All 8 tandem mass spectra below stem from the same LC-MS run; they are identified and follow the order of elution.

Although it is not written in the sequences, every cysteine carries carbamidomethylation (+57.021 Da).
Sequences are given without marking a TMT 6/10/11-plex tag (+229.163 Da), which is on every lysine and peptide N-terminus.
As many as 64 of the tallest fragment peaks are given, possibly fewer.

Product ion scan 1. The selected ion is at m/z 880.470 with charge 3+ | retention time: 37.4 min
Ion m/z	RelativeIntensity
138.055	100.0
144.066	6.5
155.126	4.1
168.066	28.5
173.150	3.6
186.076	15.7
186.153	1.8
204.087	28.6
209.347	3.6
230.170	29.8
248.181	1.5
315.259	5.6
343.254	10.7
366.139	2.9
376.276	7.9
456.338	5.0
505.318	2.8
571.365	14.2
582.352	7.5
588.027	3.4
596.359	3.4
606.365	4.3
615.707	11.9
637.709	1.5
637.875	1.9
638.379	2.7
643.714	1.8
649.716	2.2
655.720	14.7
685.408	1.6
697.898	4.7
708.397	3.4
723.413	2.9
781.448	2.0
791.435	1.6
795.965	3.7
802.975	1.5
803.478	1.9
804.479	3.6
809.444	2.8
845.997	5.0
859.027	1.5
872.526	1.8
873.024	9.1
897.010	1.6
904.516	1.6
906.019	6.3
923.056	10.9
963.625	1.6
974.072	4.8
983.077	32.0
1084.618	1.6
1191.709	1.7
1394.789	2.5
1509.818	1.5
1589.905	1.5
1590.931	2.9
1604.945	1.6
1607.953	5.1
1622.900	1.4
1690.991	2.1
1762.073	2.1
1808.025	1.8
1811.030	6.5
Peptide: LIDNNKTEK plus an N-glycan near 876 Da; its composition is open, taking the precursor as the M+1 isotope peak
Confidence: highly likely
Alternatives: none found
Peak labels: ox HexNAc fragment = 138.055; ox HexNAc fragment = 144.066; ox HexNAc-2H2O = 168.066; ox HexNAc-H2O = 186.076; ox HexNAc = 204.087; tag ion = 230.170; a1 = 315.259; b1 = 343.254; ox HexHexNAc = 366.139; y1 = 376.276; b2 = 456.338; y2 = 505.318; b3 = 571.365; Y0 3+ = 588.027; y6 2+ = 596.359; y3 = 606.365; Y1 3+ = 655.720; b4 = 685.408; Y2 3+ = 723.413; b5-H2O = 781.448; y4 = 963.625; Y1 2+ = 983.077; Y2 2+ = 1084.618; y6 = 1191.709; Y0 = 1762.073

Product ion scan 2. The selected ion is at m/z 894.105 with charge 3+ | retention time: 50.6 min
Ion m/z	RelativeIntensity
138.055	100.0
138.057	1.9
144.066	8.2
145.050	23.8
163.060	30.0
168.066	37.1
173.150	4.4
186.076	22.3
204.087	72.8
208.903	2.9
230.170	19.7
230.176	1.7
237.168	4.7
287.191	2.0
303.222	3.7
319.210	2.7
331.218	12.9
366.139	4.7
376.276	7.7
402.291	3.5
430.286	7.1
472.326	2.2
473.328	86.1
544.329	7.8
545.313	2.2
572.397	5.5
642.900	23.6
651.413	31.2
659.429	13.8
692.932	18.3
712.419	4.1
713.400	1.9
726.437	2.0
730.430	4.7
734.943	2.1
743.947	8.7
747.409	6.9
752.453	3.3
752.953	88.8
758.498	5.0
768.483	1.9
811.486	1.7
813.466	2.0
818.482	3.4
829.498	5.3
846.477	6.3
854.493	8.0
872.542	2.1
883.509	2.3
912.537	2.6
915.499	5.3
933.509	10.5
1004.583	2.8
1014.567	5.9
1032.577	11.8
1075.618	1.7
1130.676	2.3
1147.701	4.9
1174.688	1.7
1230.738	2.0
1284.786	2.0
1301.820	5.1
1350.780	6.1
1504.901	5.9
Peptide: TVN[Glycan:HexNAc2Hex6]VSVPK
Confidence: highly likely
Alternatives: none found
Intensity explained: 73% | Backbone bonds with an ion: 7 of 7 | Protein: Lipid scramblase CLPTM1L (CLPTM1L, Q96KA5)
Peak labels: ox HexNAc fragment = 138.055; ox HexNAc fragment = 144.066; ox HexNAc-2H2O = 168.066; ox HexNAc-H2O = 186.076; ox HexNAc = 204.087; tag ion = 230.170; y2 2+ = 237.168; a1 = 303.222; b1 = 331.218; ox HexHexNAc = 366.139; y1 = 376.276; a2 = 402.291; b2 = 430.286; y2 = 473.328; b3 = 544.329; y3 = 572.397; Y0 2+ = 651.413; y4 = 659.429; b5-H2O = 712.419; b5-NH3 = 713.400; b5 = 730.430; Y1 2+ = 752.953; y5 = 758.498; b6-H2O = 811.486; b6 = 829.498; Y2 2+ = 854.493; y6 = 872.542; Y0 = 1301.820; Y1 = 1504.901

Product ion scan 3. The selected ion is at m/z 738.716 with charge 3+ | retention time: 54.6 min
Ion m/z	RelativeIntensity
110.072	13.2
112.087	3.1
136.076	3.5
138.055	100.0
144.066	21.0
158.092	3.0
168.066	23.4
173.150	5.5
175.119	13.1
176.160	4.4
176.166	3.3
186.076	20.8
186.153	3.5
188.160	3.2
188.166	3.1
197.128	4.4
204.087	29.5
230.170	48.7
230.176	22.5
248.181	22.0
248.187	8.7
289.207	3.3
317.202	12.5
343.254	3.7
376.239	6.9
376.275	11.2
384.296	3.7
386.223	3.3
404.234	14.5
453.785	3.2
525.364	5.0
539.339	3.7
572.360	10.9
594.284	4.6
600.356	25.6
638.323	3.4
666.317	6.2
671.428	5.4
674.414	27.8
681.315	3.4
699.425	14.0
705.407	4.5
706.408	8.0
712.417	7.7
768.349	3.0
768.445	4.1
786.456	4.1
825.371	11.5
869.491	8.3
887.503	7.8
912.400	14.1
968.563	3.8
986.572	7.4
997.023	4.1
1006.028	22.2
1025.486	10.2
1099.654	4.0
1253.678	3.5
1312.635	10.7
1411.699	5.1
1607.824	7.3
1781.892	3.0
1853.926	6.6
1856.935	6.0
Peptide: SSPVVSTVLSGSSGSSSTR + O-linked sugar of composition HexNAc1 (+203.079 Da) (site open)
Confidence: highly likely
Alternatives: none found
Peak labels: imm R-NH3 = 112.087; ox HexNAc fragment = 138.055; ox HexNAc fragment = 144.066; y1-NH3 = 158.092; ox HexNAc-2H2O = 168.066; y1 = 175.119; ox HexNAc-H2O = 186.076; int(PV) = 197.128; ox HexNAc = 204.087; tag ion = 230.170; a1 = 289.207; b1 = 317.202; a2 = 376.239; b2-H2O = 386.223; b2 = 404.234; a4 = 572.360; y6 = 594.284; b4 = 600.356; a5 = 671.428; y7 = 681.315; b5 = 699.425; y8 = 768.349; b6-H2O = 768.445; b6 = 786.456; y9 = 825.371; b7-H2O = 869.491; b7 = 887.503; y10 = 912.400; b8-H2O = 968.563; b8 = 986.572; Y0 2+ = 1006.028; y11 = 1025.486; b9 = 1099.654; y14 = 1312.635; y15 = 1411.699; y17 = 1607.824

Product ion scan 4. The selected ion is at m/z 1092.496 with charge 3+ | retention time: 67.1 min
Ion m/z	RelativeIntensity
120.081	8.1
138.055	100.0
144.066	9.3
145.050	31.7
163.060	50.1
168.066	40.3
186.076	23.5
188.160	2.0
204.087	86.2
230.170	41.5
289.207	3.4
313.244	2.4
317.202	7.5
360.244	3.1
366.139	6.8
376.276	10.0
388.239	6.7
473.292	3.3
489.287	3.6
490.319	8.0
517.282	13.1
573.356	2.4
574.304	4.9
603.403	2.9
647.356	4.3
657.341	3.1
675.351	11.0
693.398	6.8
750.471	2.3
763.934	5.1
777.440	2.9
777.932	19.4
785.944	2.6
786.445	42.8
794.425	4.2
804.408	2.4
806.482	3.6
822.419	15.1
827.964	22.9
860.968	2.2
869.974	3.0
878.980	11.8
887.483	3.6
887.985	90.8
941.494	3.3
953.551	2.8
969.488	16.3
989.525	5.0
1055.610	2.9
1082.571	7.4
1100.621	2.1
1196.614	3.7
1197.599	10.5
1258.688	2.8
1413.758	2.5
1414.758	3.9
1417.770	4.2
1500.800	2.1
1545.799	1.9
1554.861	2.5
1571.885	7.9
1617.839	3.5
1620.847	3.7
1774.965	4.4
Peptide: SAEGTFFIN[Glycan:HexNAc2Hex8]K isolated at M+1
Confidence: highly likely
Alternatives: none found
Intensity explained: 74% | Backbone bonds with an ion: 9 of 9 | Protein: Beta-hexosaminidase subunit alpha (HEXA, P06865)
Peak labels: imm F = 120.081; ox HexNAc fragment = 138.055; ox HexNAc fragment = 144.066; ox HexNAc-2H2O = 168.066; ox HexNAc-H2O = 186.076; ox HexNAc = 204.087; tag ion = 230.170; a1 = 289.207; b1 = 317.202; a2 = 360.244; ox HexHexNAc = 366.139; y1 = 376.276; b2 = 388.239; y2-NH3 = 473.292; a3 = 489.287; y2 = 490.319; b3 = 517.282; b4 = 574.304; y3 = 603.403; a5 = 647.356; b5-H2O = 657.341; b5 = 675.351; y4 = 750.471; Y0 2+ = 786.445; a6 = 794.425; b6-H2O = 804.408; b6 = 822.419; Y1 2+ = 887.985; a7 = 941.494; b7 = 969.488; Y2 2+ = 989.525; y7 = 1055.610; b8 = 1082.571; b9 = 1196.614; Y0 = 1571.885; Y1 = 1774.965

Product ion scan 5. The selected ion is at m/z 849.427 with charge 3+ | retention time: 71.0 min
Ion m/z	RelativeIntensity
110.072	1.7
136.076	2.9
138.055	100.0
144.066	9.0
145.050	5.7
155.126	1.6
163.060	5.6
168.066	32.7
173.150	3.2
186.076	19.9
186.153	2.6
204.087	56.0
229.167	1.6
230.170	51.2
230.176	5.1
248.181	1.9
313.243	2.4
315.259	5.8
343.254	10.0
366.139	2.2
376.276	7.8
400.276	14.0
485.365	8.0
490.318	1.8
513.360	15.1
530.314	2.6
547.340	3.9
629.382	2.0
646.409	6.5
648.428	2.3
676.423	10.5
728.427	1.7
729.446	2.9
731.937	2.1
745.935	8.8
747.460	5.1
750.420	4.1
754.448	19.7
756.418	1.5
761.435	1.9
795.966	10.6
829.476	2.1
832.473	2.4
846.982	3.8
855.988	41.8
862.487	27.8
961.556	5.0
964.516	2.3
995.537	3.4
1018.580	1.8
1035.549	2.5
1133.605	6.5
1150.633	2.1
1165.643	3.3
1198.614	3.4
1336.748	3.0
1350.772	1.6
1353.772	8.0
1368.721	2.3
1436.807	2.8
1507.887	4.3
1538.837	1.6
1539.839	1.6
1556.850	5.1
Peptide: LGIYADVGNK, glycosylated (about 1038 Da of glycan, composition uncertain)
Confidence: highly likely
Alternatives: none found
Peak labels: imm Y = 136.076; ox HexNAc fragment = 138.055; ox HexNAc fragment = 144.066; ox HexNAc-2H2O = 168.066; ox HexNAc-H2O = 186.076; ox HexNAc = 204.087; tag ion = 230.170; a1 = 315.259; b1 = 343.254; ox HexHexNAc = 366.139; y1 = 376.276; b2 = 400.276; a3 = 485.365; y2 = 490.318; b3 = 513.360; y3-NH3 = 530.314; y3 = 547.340; y4-NH3 = 629.382; y4 = 646.409; a4 = 648.428; b4 = 676.423; b5-H2O = 729.446; b5 = 747.460; Y0 2+ = 754.448; y5 = 761.435; y6 = 832.473; Y1 2+ = 855.988; b6 = 862.487; b7 = 961.556; y7 = 995.537; b8 = 1018.580; y9 = 1165.643; Y0 = 1507.887

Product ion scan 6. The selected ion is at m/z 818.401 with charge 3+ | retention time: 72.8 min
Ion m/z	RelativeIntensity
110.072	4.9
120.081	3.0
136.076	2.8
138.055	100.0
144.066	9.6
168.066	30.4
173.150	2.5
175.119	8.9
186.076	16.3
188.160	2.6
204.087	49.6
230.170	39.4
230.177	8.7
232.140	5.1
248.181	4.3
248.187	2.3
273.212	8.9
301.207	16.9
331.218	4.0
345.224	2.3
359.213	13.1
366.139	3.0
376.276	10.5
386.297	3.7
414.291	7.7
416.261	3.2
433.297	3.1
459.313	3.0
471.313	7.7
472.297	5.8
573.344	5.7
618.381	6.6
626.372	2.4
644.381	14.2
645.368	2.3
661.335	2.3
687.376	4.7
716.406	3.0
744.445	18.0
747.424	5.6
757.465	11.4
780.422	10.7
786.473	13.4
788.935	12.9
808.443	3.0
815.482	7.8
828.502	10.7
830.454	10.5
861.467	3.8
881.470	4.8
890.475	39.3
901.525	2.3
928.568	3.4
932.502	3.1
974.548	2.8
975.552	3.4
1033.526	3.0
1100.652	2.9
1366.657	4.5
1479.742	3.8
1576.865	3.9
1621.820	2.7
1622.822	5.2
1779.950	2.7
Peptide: ALGFENATQALGR carrying about 876 Da of N-glycan of unsettled composition
Confidence: highly likely
Alternatives: none found
Peak labels: imm F = 120.081; ox HexNAc fragment = 138.055; ox HexNAc fragment = 144.066; ox HexNAc-2H2O = 168.066; y1 = 175.119; ox HexNAc-H2O = 186.076; ox HexNAc = 204.087; tag ion = 230.170; y2 = 232.140; a1 = 273.212; b1 = 301.207; y3 = 345.224; ox HexHexNAc = 366.139; a2 = 386.297; b2 = 414.291; y4 = 416.261; b3 = 471.313; b4 = 618.381; y6 = 645.368; y7 = 716.406; b5 = 747.424; Y0 2+ = 788.935; y8 = 830.454; b6 = 861.467; Y1 2+ = 890.475; b7 = 932.502; Y0 = 1576.865; Y1 = 1779.950

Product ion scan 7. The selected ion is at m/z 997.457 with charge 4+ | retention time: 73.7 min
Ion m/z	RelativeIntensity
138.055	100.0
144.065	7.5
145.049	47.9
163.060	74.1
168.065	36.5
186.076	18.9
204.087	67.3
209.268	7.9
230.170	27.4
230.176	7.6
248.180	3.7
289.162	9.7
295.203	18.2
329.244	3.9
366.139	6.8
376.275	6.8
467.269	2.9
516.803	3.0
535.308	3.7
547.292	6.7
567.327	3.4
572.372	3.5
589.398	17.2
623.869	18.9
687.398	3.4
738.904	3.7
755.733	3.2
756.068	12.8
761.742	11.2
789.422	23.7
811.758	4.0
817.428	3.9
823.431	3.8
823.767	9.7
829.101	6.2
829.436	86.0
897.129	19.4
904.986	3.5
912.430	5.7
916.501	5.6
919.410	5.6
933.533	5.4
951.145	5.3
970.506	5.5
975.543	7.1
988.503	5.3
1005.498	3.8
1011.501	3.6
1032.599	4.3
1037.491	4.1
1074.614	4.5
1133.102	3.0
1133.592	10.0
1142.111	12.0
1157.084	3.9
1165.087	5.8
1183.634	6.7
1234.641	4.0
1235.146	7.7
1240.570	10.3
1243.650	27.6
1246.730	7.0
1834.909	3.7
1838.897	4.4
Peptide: N[Glycan:HexNAc2Hex8]MSFVNDLTVTQDGRK isolated at M+1
Confidence: highly likely
Alternatives: none found
Intensity explained: 62% | Backbone bonds with an ion: 8 of 15 | Protein: Adipocyte plasma membrane-associated protein (APMAP, Q9HDC9)
Peak labels: ox HexNAc fragment = 138.055; ox HexNAc fragment = 144.065; ox HexNAc-2H2O = 168.065; ox HexNAc-H2O = 186.076; ox HexNAc = 204.087; tag ion = 230.170; y3 2+ = 295.203; ox HexHexNAc = 366.139; y1 = 376.275; y6 2+ = 467.269; y7 2+ = 516.803; y8 2+ = 567.327; y3-NH3 = 572.372; y3 = 589.398; y9 2+ = 623.869; y4-NH3 = 687.398; Y0 3+ = 761.742; Y1 3+ = 829.436; Y2 3+ = 897.129; y14 2+ = 904.986; y6-NH3 = 916.501; y6 = 933.533; Y3 3+ = 951.145; y15 2+ = 970.506; y7 = 1032.599; b7 = 1037.491; Y0 2+ = 1142.111; Y1 2+ = 1243.650; y9 = 1246.730

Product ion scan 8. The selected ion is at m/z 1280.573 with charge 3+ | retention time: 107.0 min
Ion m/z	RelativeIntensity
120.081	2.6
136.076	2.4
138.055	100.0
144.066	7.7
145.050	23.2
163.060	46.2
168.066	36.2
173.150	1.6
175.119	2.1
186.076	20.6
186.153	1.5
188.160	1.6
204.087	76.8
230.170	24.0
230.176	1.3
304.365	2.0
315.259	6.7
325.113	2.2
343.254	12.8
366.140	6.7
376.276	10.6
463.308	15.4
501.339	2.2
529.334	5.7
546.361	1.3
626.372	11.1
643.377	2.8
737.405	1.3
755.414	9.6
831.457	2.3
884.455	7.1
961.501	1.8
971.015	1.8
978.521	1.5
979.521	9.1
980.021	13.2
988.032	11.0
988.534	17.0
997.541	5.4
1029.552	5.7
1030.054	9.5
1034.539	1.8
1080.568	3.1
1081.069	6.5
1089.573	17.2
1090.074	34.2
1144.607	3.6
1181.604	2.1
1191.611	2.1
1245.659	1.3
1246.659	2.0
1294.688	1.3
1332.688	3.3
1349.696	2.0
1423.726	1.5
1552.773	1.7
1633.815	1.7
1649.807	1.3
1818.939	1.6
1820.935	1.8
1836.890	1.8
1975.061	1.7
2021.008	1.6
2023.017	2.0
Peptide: LWN[Glycan:HexNAc2Hex9]STFLEEYSK
Confidence: highly likely
Alternatives: none found
Intensity explained: 77% | Backbone bonds with an ion: 11 of 11 | Protein: Integrin alpha-6 (ITGA6, P23229)
Peak labels: imm F = 120.081; imm Y = 136.076; ox HexNAc fragment = 138.055; ox HexNAc fragment = 144.066; ox HexNAc-2H2O = 168.066; ox HexNAc-H2O = 186.076; ox HexNAc = 204.087; tag ion = 230.170; a1 = 315.259; b1 = 343.254; ox HexHexNAc = 366.140; y1 = 376.276; y2 = 463.308; a2 = 501.339; b2 = 529.334; y3 = 626.372; b3 = 643.377; y4-H2O = 737.405; y4 = 755.414; b5 = 831.457; y5 = 884.455; b6-NH3 = 961.501; b6 = 978.521; y6-H2O = 979.521; Y0 2+ = 988.032; Y0 2+ isotope = 988.534; y6 = 997.541; Y1 2+ = 1089.573; Y1 2+ isotope = 1090.074; y7 = 1144.607; y8 = 1245.659; y8 isotope = 1246.659; y9 = 1332.688; b9 = 1349.696; Y0 = 1975.061

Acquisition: The sample is from Homo sapiens. The peptides come from proteins digested with trypsin. Data were collected with HCD fragmentation on Q Exactive HF.